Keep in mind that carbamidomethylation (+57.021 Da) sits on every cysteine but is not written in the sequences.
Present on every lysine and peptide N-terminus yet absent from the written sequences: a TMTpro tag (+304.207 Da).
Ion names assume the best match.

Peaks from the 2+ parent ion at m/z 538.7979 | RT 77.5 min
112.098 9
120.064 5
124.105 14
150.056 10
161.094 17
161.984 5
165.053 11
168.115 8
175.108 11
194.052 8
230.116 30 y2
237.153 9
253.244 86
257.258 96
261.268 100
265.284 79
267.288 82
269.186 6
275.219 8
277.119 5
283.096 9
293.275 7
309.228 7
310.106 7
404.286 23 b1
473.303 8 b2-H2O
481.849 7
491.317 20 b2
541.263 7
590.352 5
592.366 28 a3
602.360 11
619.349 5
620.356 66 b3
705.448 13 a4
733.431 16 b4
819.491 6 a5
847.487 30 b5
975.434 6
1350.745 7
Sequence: VSELNPN
Reliability: probable, 95%
Modified residues: only the fixed ones
Theoretical neutral mass: 1075.5834 Da
Intensity explained: 27%
Backbone bonds with an ion: 5 of 6
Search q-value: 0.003
Protein: La-related protein 4B isoform X1 (Larp4b, A0A9J7FI18)
Protein's organism: Cricetulus griseus
Neutral mass: 1075.581 Da
Termini: one end was not made by the enzyme

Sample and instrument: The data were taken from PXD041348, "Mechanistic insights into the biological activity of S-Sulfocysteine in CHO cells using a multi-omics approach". The sample analysed here came from Cricetulus griseus. Sample details: run type: fraction series; strain: CHO-K1 GS; material: cells; extract: tryptic peptides, high pH reversed-phase fraction; fraction: fraction 1. Proteins were cut into peptides with trypsin. Spectra were acquired on timsTOF Pro.